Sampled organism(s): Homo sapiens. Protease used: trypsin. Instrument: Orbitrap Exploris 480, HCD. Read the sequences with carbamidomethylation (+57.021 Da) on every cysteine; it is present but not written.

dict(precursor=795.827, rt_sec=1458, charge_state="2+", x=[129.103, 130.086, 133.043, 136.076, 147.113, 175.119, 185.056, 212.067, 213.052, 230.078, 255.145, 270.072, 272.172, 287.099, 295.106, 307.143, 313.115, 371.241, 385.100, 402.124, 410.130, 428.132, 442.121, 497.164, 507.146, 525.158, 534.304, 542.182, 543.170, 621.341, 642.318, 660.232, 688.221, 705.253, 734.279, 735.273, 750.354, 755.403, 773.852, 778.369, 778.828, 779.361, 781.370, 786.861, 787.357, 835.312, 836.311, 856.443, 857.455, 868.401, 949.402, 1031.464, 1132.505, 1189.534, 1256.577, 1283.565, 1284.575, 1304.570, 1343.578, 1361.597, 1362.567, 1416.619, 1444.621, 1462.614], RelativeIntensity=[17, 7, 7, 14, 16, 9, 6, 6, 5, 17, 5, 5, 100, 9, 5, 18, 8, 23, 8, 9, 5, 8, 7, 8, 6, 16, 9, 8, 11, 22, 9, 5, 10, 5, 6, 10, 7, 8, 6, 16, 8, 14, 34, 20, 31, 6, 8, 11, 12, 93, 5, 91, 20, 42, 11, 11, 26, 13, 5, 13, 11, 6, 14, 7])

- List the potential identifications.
  DNGN(+0.98)GTYSCSYVPR 99%

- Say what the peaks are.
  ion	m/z
imm(C(cam))	133.043
imm(Y)	136.076
y1	175.119
b2-18	212.067
b2-17	213.052
b2	230.078
y2-17	255.145
b3-17	270.072
y2	272.172
b3	287.099
y3	371.241
b4-17	385.100
b4	402.124
b5-17	442.121
y4	534.304
b6-18	542.182
b6-17	543.170
y5	621.341
b7-18	705.253
y6	781.370
y7	868.401
y8	1031.464
y9	1132.505
y10	1189.534
y11	1304.570
y12-18	1343.578
y12	1361.597

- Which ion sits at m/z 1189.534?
  The signal at m/z 1189.534 corresponds to y10, namely the last 10 residues (GTYSCSYVPR), charge 1+.

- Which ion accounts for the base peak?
  m/z 272.172 corresponds to y2, i.e. the last 2 residues (PR), charge 1+.

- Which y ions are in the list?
  y1, y2, y3, y4, y5, y6, y7, y8, y9, y10, y11 and y12.

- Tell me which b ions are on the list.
  b2, b3 and b4.